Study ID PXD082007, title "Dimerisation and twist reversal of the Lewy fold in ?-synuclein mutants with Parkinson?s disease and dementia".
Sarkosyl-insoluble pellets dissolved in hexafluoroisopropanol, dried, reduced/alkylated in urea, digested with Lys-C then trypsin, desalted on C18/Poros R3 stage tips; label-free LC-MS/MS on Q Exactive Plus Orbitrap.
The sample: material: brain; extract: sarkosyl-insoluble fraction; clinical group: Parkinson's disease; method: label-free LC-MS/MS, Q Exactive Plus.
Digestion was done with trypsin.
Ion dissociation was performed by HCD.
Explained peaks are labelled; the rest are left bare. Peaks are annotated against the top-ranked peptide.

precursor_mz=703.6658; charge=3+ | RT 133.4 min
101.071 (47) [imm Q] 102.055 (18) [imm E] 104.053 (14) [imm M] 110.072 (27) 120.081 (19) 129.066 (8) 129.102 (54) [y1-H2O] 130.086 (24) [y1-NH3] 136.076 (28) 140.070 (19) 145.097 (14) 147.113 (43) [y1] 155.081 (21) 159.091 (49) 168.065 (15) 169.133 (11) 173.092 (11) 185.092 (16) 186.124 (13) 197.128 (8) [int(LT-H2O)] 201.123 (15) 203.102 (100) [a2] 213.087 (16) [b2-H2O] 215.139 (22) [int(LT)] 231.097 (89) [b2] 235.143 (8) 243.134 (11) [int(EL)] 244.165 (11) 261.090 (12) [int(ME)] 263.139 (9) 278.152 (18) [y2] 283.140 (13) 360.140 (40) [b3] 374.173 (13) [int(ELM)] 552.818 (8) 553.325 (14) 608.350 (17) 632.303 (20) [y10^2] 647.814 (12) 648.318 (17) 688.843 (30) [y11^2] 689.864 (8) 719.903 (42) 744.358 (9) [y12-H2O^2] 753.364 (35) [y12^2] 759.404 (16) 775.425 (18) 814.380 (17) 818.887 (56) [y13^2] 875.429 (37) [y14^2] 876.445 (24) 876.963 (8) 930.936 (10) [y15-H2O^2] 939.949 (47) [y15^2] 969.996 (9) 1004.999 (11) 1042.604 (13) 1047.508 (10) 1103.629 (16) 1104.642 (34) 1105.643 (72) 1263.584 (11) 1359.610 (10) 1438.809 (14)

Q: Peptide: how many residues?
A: 17 amino acid residues.

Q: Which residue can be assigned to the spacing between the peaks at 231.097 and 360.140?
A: The residue matching the gap of 129.043 is glutamate (E), residue mass 129.043.

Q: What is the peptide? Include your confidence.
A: TEELMELTDEQRNELMK 99%

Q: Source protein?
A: Ubiquitin carboxyl-terminal hydrolase 47 (USP47, Q96K76), residues 1321 to 1337.

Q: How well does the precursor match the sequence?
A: Referenced to the computed m/z of 703.6661, the error is -0.5 ppm.

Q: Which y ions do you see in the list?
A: y1, y2, y10, y11, y12, y13, y14 and y15.

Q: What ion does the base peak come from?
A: The ion observed at m/z 203.102 is a2. It represents the first 2 residues (TE), charge 1+, minus CO.